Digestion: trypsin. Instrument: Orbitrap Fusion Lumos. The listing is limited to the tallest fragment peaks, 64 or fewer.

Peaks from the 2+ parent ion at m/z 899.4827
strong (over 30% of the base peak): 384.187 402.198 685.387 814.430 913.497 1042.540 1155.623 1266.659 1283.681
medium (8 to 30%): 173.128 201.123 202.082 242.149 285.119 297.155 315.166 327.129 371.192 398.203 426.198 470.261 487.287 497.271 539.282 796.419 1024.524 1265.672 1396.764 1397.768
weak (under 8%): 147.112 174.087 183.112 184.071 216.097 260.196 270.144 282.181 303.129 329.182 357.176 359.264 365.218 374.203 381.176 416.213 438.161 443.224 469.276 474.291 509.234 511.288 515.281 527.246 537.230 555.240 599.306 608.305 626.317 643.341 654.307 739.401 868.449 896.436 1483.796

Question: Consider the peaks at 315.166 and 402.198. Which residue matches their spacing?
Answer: The spacing of 87.032 matches serine (S), whose residue mass is 87.032.

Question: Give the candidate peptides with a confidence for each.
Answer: VTNSIQLEVEPNDVIK
How sure: high, 99%
Lower-ranked matches: nothing close

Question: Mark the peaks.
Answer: 147.112 is y1; 173.128 is a2; 174.087 is int(NS-28); 183.112 is b2-18; 184.071 is int(NS-18); 201.123 is b2; 202.082 is int(NS); 216.097 is int(TN); 242.149 is int(IQ); 260.196 is y2; 285.119 is int(TNS-18); 297.155 is b3-18; 303.129 is int(TNS); 315.166 is b3; 327.129 is int(PND); 329.182 is int(SIQ); 359.264 is y3; 371.192 is int(QLE); 374.203 is a4; 384.187 is b4-18; 402.198 is b4; 416.213 is int(TNSI); 426.198 is int(PNDV); 443.224 is int(NSIQ); 470.261 is int(QLEV); 474.291 is y4; 487.287 is a5; 497.271 is b5-18; 515.281 is b5; 539.282 is int(PNDVI); 626.317 is b6-17; 643.341 is b6; 685.387 is y6; 739.401 is b7-17; 796.419 is y7-18; 814.430 is y7; 913.497 is y8; 1024.524 is y9-18; 1042.540 is y9; 1155.623 is y10; 1265.672 is y11-18; 1266.659 is y11-17; 1283.681 is y11; 1396.764 is y12; 1397.768 is y12 iso1; 1483.796 is y13

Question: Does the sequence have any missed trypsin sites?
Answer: No missed sites.